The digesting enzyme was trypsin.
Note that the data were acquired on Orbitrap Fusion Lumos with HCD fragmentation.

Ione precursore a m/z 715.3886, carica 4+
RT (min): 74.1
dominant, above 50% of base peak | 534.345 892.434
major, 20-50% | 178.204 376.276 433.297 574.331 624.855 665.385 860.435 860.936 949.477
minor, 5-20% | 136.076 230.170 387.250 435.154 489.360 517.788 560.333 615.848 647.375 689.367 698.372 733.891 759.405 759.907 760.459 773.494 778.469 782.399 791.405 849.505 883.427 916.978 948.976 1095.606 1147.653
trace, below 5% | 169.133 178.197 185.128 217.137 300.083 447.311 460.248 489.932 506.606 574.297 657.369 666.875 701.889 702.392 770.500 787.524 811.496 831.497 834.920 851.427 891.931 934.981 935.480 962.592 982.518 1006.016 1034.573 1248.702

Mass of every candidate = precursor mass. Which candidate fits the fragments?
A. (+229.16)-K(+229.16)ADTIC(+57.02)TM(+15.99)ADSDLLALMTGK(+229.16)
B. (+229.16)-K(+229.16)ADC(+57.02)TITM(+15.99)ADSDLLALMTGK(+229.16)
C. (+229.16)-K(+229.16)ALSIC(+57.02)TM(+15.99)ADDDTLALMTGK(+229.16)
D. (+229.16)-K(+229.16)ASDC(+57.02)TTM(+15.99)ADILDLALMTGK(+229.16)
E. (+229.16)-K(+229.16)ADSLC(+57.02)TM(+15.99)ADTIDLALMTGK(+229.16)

Which one? B, (+229.16)-K(+229.16)ADC(+57.02)TITM(+15.99)ADSDLLALMTGK(+229.16).

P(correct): 99%
Matched peaks:
| m/z | ion |
|---|---|
| 185.128 | internal LA |
| 230.170 | cleaved tag |
| 376.276 | y1+ |
| 387.250 | b3++ |
| 433.297 | y2+ |
| 435.154 | internal TM(+15.99)AD |
| 517.788 | b5++ |
| 534.345 | y3+ |
| 574.331 | b6++ |
| 615.848 | b7-H2O++ |
| 624.855 | b7++ |
| 647.375 | y4-H2O+ |
| 665.385 | y4+ |
| 689.367 | b8-H2O++ |
| 698.372 | b8++ |
| 733.891 | b9++ |
| 760.459 | y5-H2O+ |
| 773.494 | b3+ |
| 778.469 | y5+ |
| 782.399 | b10-H2O++ |
| 791.405 | b10++ |
| 831.497 | y6-H2O+ |
| 834.920 | b11++ |
| 849.505 | y6+ |
| 883.427 | b12-H2O++ |
| 892.434 | b12++ |
| 948.976 | b13++ |
| 949.477 | b13++ isotope |
| 962.592 | y7+ |
| 1034.573 | b5+ |
| 1147.653 | b6+ |
| 1248.702 | b7+ |